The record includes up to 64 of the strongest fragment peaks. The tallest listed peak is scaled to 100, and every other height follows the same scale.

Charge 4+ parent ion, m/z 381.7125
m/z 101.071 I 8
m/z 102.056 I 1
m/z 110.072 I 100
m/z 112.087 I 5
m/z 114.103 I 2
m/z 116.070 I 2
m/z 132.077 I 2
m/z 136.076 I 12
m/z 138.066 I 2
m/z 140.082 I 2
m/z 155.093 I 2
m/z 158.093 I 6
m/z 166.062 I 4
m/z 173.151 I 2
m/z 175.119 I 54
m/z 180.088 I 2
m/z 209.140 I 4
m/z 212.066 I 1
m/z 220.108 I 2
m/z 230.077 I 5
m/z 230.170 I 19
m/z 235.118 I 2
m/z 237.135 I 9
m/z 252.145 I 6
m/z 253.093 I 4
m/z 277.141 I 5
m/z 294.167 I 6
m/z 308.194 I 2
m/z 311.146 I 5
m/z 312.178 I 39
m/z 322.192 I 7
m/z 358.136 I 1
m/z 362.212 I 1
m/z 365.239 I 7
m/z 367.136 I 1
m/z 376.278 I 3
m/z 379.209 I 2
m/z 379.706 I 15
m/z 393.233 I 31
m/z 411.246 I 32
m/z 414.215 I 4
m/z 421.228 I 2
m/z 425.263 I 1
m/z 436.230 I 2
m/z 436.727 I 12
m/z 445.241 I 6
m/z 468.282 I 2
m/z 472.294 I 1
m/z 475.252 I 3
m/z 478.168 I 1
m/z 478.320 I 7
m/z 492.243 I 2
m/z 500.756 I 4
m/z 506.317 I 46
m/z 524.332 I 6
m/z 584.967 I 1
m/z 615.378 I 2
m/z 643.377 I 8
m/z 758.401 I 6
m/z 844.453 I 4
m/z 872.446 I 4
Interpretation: (tmt)-YLHDNQIVHR (0.99)
Modifications: a TMT 6/10/11-plex tag on the N-terminus
Explained intensity: 86%
Cleavages seen: 9 of 9
Species: Homo sapiens
Measured neutral mass: 1522.821 Da
Identified fragments:
y1 175.12
y2 312.18
y3 411.25
y4 524.33
b1 393.23
b2 506.32
b3 643.38
b3^2 322.19
b4 758.40
b4^2 379.71
b5 872.45
b5^2 436.73
b6^2 500.76
y1-17 158.09
y2-18 294.17
b6-17^2 492.24
a1 365.24
a2 478.32
a3 615.38
a5 844.45
internal VH-28 209.14
internal DN 230.08
internal VH 237.14
internal HD 253.09
internal DNQ 358.14
internal HDN 367.14
imm(Q) 101.07
imm(H) 110.07
imm(R-17) 112.09
imm(Y) 136.08
tag ion 230.17

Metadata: The sample derives from Homo sapiens. The sample: material: lysate mix of HEK293, K-562, HepG2 cells and placenta; method: kinobeads pull-down, TMT labelled. The proteins had been digested by trypsin.